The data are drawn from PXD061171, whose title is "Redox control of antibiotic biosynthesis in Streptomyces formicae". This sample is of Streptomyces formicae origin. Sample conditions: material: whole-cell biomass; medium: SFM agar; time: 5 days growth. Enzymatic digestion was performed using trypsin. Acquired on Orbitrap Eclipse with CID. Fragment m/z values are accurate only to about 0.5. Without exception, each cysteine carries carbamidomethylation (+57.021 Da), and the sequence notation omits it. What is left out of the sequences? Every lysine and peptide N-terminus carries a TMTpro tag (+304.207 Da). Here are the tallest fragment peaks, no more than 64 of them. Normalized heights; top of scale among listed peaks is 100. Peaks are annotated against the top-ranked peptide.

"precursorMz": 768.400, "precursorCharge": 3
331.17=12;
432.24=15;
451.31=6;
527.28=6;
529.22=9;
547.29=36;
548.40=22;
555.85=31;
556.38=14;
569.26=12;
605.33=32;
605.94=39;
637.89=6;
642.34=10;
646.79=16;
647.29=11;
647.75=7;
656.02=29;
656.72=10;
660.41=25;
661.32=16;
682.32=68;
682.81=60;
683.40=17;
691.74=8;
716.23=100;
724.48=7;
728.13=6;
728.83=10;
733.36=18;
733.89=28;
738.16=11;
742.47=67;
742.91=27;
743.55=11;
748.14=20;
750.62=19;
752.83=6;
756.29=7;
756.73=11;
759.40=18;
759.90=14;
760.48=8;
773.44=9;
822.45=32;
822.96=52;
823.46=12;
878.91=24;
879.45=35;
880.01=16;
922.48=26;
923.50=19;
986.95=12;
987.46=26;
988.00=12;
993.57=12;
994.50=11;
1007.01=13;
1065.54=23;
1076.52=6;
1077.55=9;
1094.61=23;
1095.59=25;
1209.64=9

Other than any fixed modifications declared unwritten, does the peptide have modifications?
No modifications to list.

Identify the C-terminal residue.
Arginine (R).

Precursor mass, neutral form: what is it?
Computed: 2302.178 Da. Method: (m/z − 1.00728) × 3.

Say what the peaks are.
ion	m/z
y3 +GVR	331.17
y4 +T	432.24
y5 +D	547.29
y6 +I	660.41
y7 +V	759.40
y8 +Y	922.48
y9 +A	993.57
y10 +T	1094.61
y14^2	682.81
b2 +TY	569.26
b8^2	527.28
b9^2 +G	555.85
b10 +V	1209.64
b10^2	605.33
b11^2 +T	656.02
b12^2 +A	691.74
b14^2 +YV	822.45
b15^2 +I	879.45
b17^2 +DT	987.46
y5-H2O	529.22
y6-H2O	642.34
y7-NH3	742.47
y10-H2O	1076.52
y16-H2O^2	752.83
y8 M+1	923.50

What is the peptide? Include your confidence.
1. TYPDSAGGGVTAYVIDTGVR - 99%